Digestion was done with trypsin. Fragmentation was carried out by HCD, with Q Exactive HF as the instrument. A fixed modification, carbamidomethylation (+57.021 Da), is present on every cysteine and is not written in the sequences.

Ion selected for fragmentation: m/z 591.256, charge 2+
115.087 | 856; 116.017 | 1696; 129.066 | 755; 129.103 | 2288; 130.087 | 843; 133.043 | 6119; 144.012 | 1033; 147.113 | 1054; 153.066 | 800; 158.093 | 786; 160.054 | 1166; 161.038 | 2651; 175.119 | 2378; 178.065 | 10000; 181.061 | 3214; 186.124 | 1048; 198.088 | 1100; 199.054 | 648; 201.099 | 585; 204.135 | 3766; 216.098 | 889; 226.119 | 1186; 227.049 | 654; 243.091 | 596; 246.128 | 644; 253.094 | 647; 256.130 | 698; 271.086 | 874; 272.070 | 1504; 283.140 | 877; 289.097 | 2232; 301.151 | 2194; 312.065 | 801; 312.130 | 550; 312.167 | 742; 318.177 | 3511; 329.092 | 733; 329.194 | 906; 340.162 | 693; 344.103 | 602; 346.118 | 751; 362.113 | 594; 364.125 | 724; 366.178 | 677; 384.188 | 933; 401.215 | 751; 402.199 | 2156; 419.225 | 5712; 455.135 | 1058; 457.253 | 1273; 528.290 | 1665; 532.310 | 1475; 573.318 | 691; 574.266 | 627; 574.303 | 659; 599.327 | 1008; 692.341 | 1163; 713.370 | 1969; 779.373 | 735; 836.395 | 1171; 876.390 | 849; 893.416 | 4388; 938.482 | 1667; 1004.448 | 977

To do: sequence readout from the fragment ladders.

The 2+ precursor ion, m/z 591.256, has neutral mass 1180.497 Da.

y ions, from the C-terminus, starting at water plus a proton (19.018):
y1 147.113: +128.095 = K
y2 204.135: +57.022 = G
y3 318.177: +114.042 = N
y4 419.225: +101.048 = T
y5 532.310: +113.085 = L/I
y6 692.341: +160.031 = C(+57.02)
y7 779.373: +87.032 = S
y8 836.395: +57.022 = G
y9 893.416: +57.021 = G
MH+ exceeds the last y ion by 288.09, corresponding to perhaps C(+57.02) + Q (order unknown)

b fragments, read from the N-terminus, starting with one proton (1.007):
b2 289.097: +288.090 = perhaps C(+57.02) + Q (order unknown)
b3 346.118: +57.021 = G

Partial sequence: (288.090 Da)GGSCLTNGK. L stands for leucine or isoleucine, which have the same mass.

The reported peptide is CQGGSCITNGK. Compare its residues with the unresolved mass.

C[+57.0215]Q accounts for the 288.090 gap (calc. 288.089).
Total: 1180.496 Da calculated, 1180.497 Da from the precursor.

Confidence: high
Assigned peaks: y(1)-H2O = 129.103, y(1)-NH3 = 130.087, a(1) = 133.043, y(1) = 147.113, y(2)-H2O = 186.124, int. TN-H2O = 198.088, y(2) = 204.135, int. TN = 216.098, b(2)-H2O = 271.086, b(2)-NH3 = 272.070, b(2) = 289.097, y(3)-NH3 = 301.151, y(3) = 318.177, b(3)-NH3 = 329.092, b(3) = 346.118, int. GGSC = 362.113, y(4)-H2O = 401.215, y(4)-NH3 = 402.199, y(4) = 419.225, y(5) = 532.310, y(6) = 692.341, y(7) = 779.373, y(8) = 836.395, y(9)-NH3 = 876.390, y(9) = 893.416, y(10)-NH3 = 1004.448
Probable co-eluting peptide: NEPQNAAGAPGR, 2+, precursor 591.29. Ions: y(1) = 175.119, y(3) = 329.194, y(5) = 457.253, y(6) = 528.290, y(7) = 599.327, y(8) = 713.370, y(10) = 938.482